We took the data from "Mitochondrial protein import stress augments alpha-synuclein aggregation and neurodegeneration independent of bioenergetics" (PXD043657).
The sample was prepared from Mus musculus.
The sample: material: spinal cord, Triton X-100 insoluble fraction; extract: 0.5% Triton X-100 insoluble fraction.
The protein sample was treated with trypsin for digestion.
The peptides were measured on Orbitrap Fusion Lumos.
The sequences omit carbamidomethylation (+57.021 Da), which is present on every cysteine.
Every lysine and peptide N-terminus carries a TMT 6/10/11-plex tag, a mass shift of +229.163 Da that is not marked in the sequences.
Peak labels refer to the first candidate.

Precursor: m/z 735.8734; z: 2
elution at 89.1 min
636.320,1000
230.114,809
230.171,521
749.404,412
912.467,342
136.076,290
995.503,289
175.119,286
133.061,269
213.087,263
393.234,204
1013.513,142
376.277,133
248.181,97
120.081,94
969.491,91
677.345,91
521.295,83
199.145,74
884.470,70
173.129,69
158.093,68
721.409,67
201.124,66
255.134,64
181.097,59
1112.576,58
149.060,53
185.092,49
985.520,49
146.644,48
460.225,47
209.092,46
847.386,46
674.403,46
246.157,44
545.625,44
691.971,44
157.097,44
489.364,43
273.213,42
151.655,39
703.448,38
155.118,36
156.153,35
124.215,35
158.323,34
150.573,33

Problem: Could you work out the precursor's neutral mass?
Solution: Multiplying (m/z − 1.00728) by 2 gives a neutral mass of 1469.732 Da.

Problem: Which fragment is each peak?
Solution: y1 = 133.061, y2 = 230.114, b1 = 393.234, b2 = 521.295, b3 = 636.320, b4 = 749.404, b5 = 912.467, b6 = 1013.513, b7 = 1112.576, y2-NH3 = 213.087, b6-H2O = 995.503, a4 = 721.409, a5 = 884.470, a6 = 985.520, TV-CO internal = 173.129, TV internal = 201.124, Y immonium = 136.076, whole tag = 230.171

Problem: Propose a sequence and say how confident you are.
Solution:
- YQDLYTVEPN [near certain]

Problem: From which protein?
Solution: Voltage-dependent calcium channel subunit alpha-2/delta-1 (Cacna2d1, O08532), residues 64 to 73.

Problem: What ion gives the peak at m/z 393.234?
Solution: The ion b1 gives the peak at m/z 393.234; it corresponds to the first residue (Y), charge 1+.

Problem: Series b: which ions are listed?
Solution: b1, b2, b3, b4, b5, b6 and b7.

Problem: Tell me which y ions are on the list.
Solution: y1 and y2.